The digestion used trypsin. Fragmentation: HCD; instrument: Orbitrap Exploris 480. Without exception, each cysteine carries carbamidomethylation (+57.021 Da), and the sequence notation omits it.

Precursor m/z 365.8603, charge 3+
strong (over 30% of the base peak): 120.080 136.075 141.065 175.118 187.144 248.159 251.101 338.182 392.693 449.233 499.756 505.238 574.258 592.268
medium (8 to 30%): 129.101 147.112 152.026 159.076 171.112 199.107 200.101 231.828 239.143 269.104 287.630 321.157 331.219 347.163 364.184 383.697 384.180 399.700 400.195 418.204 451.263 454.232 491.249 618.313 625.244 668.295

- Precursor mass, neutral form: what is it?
  Taking the proton mass 1.00728 off the m/z and then multiplying by 3 gives 1094.559 Da.

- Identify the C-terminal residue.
  Arginine, written R.

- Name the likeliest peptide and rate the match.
  PTIGHGSDRR (99%)

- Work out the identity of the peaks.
  171.112 (a2); 175.118 (y1); 199.107 (b2); 331.219 (y2); 364.184 (y6^2); 384.180 (y7-NH3^2); 392.693 (y7^2); 449.233 (y8^2); 491.249 (y9-NH3^2); 499.756 (y9^2)

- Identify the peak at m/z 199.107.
  The annotation at m/z 199.107 is b2, which stands for the first 2 residues (PT), charge 1+.

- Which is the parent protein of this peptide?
  60S ribosomal protein L32 (rpl-32, Q22716), residues 55 to 64.

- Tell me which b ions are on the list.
  b2.